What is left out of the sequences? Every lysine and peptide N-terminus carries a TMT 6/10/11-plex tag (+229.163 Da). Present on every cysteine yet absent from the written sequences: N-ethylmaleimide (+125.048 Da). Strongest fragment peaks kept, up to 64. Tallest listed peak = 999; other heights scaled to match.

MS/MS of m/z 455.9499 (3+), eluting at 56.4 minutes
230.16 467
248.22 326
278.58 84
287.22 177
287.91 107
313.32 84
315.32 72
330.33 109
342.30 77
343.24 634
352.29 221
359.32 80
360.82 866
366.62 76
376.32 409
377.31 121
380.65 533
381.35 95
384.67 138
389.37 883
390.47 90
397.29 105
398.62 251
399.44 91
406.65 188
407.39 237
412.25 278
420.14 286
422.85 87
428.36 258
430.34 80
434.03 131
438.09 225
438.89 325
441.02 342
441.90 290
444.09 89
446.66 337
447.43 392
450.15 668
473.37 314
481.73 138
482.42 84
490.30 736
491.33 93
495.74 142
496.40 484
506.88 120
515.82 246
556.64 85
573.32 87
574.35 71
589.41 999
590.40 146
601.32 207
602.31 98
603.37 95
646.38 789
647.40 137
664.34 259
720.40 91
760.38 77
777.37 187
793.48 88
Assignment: FLVGFT[Dehydrated]NK, high, 90%
Chemical formula: C61[13C]8H106N12[15N]2O14
Calculated monoisotopic mass: 1364.8222 Da
Precursor mass error: +4.1 ppm
Protein match: Translocon-associated protein subunit alpha (Ssr1, Q9CY50)
Protein's organism: Mus musculus
Neutral mass: 1364.828 Da
Identified fragments: 359.32 [y1-NH3+], 360.82 [y4++], 376.32 [y1+], 389.37 [y5++], 397.29 [b5++], 438.89 [y6++ or b6++], 450.15 [precursor-H2O+++], 490.30 [y2+ or b2+], 495.74 [b7++ or y7++], 573.32 [y3+], 589.41 [b3+], 590.40 [b3+ 13C], 646.38 [b4+], 647.40 [b4+ 13C], 720.40 [y4+], 760.38 [y5-NH3+], 777.37 [y5+], 793.48 [b5+]

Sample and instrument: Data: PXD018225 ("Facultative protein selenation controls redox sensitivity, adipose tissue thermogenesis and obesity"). Sample origin: Mus musculus. The digesting enzyme was trypsin. The measurements used LTQ Orbitrap Velos as the mass spectrometer and CID for fragmentation. Expect fragment mass errors of up to 0.5 m/z.